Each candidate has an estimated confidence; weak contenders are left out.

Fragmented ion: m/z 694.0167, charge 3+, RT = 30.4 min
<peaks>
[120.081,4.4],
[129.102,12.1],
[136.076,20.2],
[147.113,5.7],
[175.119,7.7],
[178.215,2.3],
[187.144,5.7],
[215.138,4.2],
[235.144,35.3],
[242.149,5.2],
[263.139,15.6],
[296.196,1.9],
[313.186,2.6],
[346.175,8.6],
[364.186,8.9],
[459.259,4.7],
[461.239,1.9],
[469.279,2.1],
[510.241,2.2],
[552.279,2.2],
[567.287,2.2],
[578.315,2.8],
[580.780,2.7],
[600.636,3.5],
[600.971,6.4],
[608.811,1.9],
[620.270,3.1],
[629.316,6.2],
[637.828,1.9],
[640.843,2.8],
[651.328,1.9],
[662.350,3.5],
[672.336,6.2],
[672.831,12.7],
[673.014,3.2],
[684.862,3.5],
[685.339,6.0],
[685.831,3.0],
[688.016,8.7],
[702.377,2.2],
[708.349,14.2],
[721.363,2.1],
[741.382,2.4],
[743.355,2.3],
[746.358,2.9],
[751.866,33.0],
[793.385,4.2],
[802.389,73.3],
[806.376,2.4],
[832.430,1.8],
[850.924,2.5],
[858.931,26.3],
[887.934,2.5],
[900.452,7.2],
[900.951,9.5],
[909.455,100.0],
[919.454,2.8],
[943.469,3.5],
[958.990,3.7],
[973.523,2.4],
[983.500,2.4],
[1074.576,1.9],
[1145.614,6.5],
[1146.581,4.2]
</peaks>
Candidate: YVTLTSASPSWQRYQHR [0.99]
Calculated mass: 2079.0286 Da
Share of listed intensity explained: 75%
Backbone bonds with an ion: 9 of 16
Neutral mass: 2079.028 Da
Marked peaks:
<peaks>
[120.081,4.4] unassigned,
[129.102,12.1] unassigned,
[136.076,20.2] immonium Y,
[147.113,5.7] unassigned,
[175.119,7.7] y1,
[178.215,2.3] unassigned,
[187.144,5.7] internal TL-CO,
[215.138,4.2] internal TL,
[235.144,35.3] a2,
[242.149,5.2] unassigned,
[263.139,15.6] b2,
[296.196,1.9] unassigned,
[313.186,2.6] unassigned,
[346.175,8.6] b3-H2O,
[364.186,8.9] b3,
[459.259,4.7] b4-H2O,
[461.239,1.9] unassigned,
[469.279,2.1] unassigned,
[510.241,2.2] unassigned,
[552.279,2.2] unassigned,
[567.287,2.2] unassigned,
[578.315,2.8] b5,
[580.780,2.7] unassigned,
[600.636,3.5] unassigned,
[600.971,6.4] unassigned,
[608.811,1.9] unassigned,
[620.270,3.1] unassigned,
[629.316,6.2] y9++,
[637.828,1.9] unassigned,
[640.843,2.8] unassigned,
[651.328,1.9] unassigned,
[662.350,3.5] unassigned,
[672.336,6.2] unassigned,
[672.831,12.7] y10++,
[673.014,3.2] unassigned,
[684.862,3.5] unassigned,
[685.339,6.0] unassigned,
[685.831,3.0] unassigned,
[688.016,8.7] p-H2O+++,
[702.377,2.2] unassigned,
[708.349,14.2] y11++,
[721.363,2.1] unassigned,
[741.382,2.4] unassigned,
[743.355,2.3] y12-NH3++,
[746.358,2.9] unassigned,
[751.866,33.0] y12++,
[793.385,4.2] y13-H2O++,
[802.389,73.3] y13++,
[806.376,2.4] unassigned,
[832.430,1.8] unassigned,
[850.924,2.5] unassigned,
[858.931,26.3] y14++,
[887.934,2.5] unassigned,
[900.452,7.2] y15-H2O++,
[900.951,9.5] y15-H2O++ isotope,
[909.455,100.0] y15++,
[919.454,2.8] unassigned,
[943.469,3.5] unassigned,
[958.990,3.7] y16++,
[973.523,2.4] unassigned,
[983.500,2.4] unassigned,
[1074.576,1.9] unassigned,
[1145.614,6.5] unassigned,
[1146.581,4.2] unassigned
</peaks>

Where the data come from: The sample: run type: standard. Peptide fragmentation: HCD. Material: synthetic peptides.